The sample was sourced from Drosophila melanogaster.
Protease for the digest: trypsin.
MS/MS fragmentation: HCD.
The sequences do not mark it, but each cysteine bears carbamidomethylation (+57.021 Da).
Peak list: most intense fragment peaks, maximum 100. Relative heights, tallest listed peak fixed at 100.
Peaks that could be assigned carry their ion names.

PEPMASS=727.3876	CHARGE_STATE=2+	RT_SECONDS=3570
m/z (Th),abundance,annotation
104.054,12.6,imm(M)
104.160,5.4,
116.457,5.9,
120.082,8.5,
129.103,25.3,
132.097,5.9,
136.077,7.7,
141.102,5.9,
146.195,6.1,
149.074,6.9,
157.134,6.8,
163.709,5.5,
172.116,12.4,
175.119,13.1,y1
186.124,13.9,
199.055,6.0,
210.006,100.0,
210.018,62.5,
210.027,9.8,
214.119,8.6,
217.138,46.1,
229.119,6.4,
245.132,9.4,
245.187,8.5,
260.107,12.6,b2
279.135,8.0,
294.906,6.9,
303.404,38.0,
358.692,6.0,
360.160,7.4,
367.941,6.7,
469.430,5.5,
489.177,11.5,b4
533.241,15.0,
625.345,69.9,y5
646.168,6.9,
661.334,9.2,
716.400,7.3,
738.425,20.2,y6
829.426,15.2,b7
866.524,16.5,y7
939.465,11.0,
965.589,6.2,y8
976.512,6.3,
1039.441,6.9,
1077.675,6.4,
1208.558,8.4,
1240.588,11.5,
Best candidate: MQNDVKLPPQQR
Estimated confidence: 0.99
Mods: none
Chemical formula: C61H104N20O19S
Calculated monoisotopic mass: 1452.7507 Da
Explained intensity: 25%
Bond coverage: 6 of 11
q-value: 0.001
Species: Drosophila melanogaster
Observed mass: 1452.761 Da
Order taken from the database: M1-Q2, N3-D4, P8-Q11